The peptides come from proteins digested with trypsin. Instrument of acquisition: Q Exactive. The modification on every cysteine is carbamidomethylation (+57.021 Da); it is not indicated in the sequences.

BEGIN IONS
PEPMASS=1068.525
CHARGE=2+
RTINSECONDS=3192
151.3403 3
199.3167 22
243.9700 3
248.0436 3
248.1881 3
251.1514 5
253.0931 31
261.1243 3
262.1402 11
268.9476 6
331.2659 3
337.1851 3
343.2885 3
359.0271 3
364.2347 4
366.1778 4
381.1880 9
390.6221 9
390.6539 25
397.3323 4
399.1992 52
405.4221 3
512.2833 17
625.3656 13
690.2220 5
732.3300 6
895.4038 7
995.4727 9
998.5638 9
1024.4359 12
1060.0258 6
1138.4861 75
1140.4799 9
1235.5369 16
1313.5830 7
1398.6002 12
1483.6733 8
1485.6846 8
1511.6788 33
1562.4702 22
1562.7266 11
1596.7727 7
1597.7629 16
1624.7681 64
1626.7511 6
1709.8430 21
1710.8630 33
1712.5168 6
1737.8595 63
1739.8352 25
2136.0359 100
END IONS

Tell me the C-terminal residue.
That is lysine (K).

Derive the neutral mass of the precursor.
2135.035 Da, which is the difference m/z − 1.00728 multiplied by 2.

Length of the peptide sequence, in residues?
Its length is 17 residues.

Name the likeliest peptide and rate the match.
1. DRMETVYENPYILIHDK, 98%

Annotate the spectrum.
prec+ 2136.0359 | b9+ 1138.4861 | b13+ 1624.7681 | b14+ 1737.8595 | y3+ 399.1992 | b12+ 1511.6788 | int HD 253.0931 | y4+ 512.2833 | b10+ 1235.5369 | y5+ 625.3656 | b11+ 1398.6002 | b8+ 1024.4359 | y2+ 262.1402 | b16++ 995.4727 | y8+ 998.5638 | y3-H2O+ 381.1880 | a13+ 1596.7727 | b7+ 895.4038 | b6+ 732.3300 | int IH 251.1514 | int IHD 366.1778 | int LIH 364.2347 | int PY 261.1243